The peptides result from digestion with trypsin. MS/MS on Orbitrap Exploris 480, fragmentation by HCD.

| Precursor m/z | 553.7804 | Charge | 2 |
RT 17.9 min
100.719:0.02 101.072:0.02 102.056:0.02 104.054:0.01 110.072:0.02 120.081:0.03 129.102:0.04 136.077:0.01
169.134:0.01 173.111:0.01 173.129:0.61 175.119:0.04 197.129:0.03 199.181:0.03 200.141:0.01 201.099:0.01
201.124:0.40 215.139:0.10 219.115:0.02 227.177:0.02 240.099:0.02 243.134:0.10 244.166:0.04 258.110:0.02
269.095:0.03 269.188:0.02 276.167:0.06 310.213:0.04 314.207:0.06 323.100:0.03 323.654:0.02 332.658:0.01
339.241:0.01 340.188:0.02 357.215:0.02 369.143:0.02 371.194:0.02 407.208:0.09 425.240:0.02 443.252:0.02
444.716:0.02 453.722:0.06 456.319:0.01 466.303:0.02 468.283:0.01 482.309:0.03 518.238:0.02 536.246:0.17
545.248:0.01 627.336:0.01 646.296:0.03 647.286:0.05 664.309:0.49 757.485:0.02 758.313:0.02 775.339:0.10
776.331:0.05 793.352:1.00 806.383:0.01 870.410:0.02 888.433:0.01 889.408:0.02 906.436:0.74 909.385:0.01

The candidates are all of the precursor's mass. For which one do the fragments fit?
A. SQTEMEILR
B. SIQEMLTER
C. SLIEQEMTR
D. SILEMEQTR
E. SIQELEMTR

SLIEQEMTR, choice C.

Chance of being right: 99%
Labelled peaks: 101.072 Q immonium; 102.056 E immonium; 104.054 M immonium; 173.129 a2; 175.119 y1; 199.181 internal LI-CO; 201.124 b2; 215.139 internal IE-CO; 227.177 internal LI; 240.099 internal EQ-H2O; 243.134 internal IE; 258.110 internal EQ; 276.167 y2; 314.207 b3; 323.654 y5-H2O^2; 332.658 y5^2; 371.194 internal IEQ; 407.208 y3; 425.240 b4-H2O; 443.252 b4; 444.716 y7-H2O^2; 453.722 y7^2; 518.238 y4-H2O; 536.246 y4; 646.296 y5-H2O; 647.286 y5-NH3; 664.309 y5; 775.339 y6-H2O; 776.331 y6-NH3; 793.352 y6; 888.433 y7-H2O; 889.408 y7-NH3; 906.436 y7